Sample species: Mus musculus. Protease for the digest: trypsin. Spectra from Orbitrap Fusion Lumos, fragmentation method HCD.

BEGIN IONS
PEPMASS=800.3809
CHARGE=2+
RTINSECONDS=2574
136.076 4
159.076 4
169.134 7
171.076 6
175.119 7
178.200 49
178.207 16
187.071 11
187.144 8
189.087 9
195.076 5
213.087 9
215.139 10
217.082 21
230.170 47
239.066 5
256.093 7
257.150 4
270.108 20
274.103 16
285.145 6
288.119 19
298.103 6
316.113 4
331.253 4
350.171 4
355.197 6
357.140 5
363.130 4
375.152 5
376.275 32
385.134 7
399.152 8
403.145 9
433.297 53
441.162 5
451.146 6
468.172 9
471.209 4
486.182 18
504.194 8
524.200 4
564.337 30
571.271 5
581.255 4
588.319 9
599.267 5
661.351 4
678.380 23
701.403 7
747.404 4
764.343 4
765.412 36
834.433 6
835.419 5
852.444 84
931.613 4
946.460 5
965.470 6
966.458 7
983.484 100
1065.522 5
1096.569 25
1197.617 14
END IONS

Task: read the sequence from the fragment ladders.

With a charge of 2+, the precursor at m/z 800.3809 amounts to 1598.747 Da as a neutral molecule.

Stepping through the y ions from the C-terminus, beginning from water plus a proton (19.018):
y1 376.275: +357.257 = K(+229.16)
y2 433.297: +57.022 = G
y3 564.337: +131.040 = M
y4 678.380: +114.043 = N
y5 765.412: +87.032 = S
y6 852.444: +87.032 = S
y7 983.484: +131.040 = M
y8 1096.569: +113.085 = L/I
y9 1197.617: +101.048 = T
From the last y ion up to MH+: 402.14 = a gap, not read here

From the N-terminus, the b series, with one proton (1.007) as its origin:
b2 217.082: +216.075 = a gap (could be D + T, or E + S, in either order)
b3 274.103: +57.021 = G
b4 403.145: +129.042 = E
b5 504.194: +101.049 = T

Combined: [216.075]GETLMSSNMGK(tmt). These steps give only the mass of each gap. Read L as L or I.

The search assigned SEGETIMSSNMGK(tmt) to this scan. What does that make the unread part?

216.075 Da is SE, whose residues add up to 216.075.
Its calculated mass is 1598.748 Da, and the precursor gives 1598.747.

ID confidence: confident, 99%
Fragment ions: y1 = 376.275 | y2 = 433.297 | y3 = 564.337 | y4 = 678.380 | y5 = 765.412 | y6 = 852.444 | y7 = 983.484 | y8 = 1096.569 | y9 = 1197.617 | b2 = 217.082 | b3 = 274.103 | b4 = 403.145 | b5 = 504.194 | y4-NH3 = 661.351 | y5-H2O = 747.404 | y6-H2O = 834.433 | y6-NH3 = 835.419 | y7-H2O = 965.470 | y7-NH3 = 966.458 | b3-H2O = 256.093 | b4-H2O = 385.134 | b5-H2O = 486.182 | b6-H2O = 599.267 | a2 = 189.087 | a4 = 375.152 | internal EG-CO = 159.076 | internal EG = 187.071 | internal TI-CO = 187.144 | internal TI = 215.139 | internal GET-H2O = 270.108 | internal GET = 288.119 | internal EGE-H2O = 298.103 | internal EGE = 316.113 | cleaved tag = 230.170